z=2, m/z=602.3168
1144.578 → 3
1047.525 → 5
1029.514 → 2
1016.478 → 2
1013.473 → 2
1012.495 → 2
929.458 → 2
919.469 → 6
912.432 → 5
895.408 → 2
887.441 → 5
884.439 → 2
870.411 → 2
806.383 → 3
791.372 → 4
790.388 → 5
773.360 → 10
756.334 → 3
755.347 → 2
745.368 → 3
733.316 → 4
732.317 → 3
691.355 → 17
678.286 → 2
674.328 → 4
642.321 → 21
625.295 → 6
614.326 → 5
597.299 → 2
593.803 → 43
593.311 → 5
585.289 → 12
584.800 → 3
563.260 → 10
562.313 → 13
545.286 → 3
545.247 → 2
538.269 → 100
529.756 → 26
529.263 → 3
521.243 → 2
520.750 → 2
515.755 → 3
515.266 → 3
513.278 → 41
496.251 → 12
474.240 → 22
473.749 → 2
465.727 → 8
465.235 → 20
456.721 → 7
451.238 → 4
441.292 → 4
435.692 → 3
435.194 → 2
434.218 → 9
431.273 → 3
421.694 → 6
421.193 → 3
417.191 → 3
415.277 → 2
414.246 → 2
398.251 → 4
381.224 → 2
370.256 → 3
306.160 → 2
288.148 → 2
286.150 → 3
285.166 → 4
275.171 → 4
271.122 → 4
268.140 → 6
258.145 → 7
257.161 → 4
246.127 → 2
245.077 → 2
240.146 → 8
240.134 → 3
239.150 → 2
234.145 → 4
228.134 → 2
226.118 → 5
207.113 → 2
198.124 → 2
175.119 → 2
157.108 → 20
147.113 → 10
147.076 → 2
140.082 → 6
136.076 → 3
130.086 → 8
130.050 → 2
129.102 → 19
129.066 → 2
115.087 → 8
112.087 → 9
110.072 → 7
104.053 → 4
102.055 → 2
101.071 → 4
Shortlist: {"RQLDEMRQK": "very high"}
Modifications: none
Elemental formula: C48H86N18O16S
Calculated monoisotopic mass: 1202.6190 Da
Error: +0.0 ppm
Protein: Phosphatidylinositol transfer protein alpha isoform (Pitpna, P53810)
Location: 253-261
Organism: Mus musculus
Observed mass: 1202.619 Da
Residues the ladder does not order: none
Explained peaks:
101.071	imm. Q
102.055	imm. E
104.053	imm. M
112.087	imm. R-NH3
129.102	y1-H2O
130.086	y1-NH3
147.113	y1
245.077	internal DE
257.161	y2-H2O
258.145	y2-NH3
268.140	b2-NH3
275.171	y2
285.166	b2
288.148	internal MR
370.256	a3
381.224	b3-NH3
398.251	b3
414.246	y3-NH3
417.191	internal EMR
431.273	y3
456.721	b7-NH3²⁺
465.235	b7²⁺
496.251	b4-NH3
513.278	b4
515.266	y8-H2O²⁺
515.755	y8-NH3²⁺
520.750	b8-NH3²⁺
529.263	b8²⁺
545.247	internal EMRQ
545.286	y4-NH3
562.313	y4
593.311	precursor-H2O²⁺
593.803	precursor-NH3²⁺
614.326	a5
625.295	b5-NH3
642.321	b5
674.328	y5-NH3
691.355	y5
745.368	a6
755.347	b6-H2O
756.334	b6-NH3
773.360	b6
806.383	y6
912.432	b7-NH3
919.469	y7
929.458	b7
1029.514	y8-H2O
1047.525	y8

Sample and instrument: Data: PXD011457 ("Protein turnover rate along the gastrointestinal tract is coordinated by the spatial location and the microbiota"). The sample was sourced from Mus musculus. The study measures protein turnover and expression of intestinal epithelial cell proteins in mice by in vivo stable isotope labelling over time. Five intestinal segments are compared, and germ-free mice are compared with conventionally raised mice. Sample details: treatment: germ-free. Proteolysis: trypsin. Fragmentation type: HCD.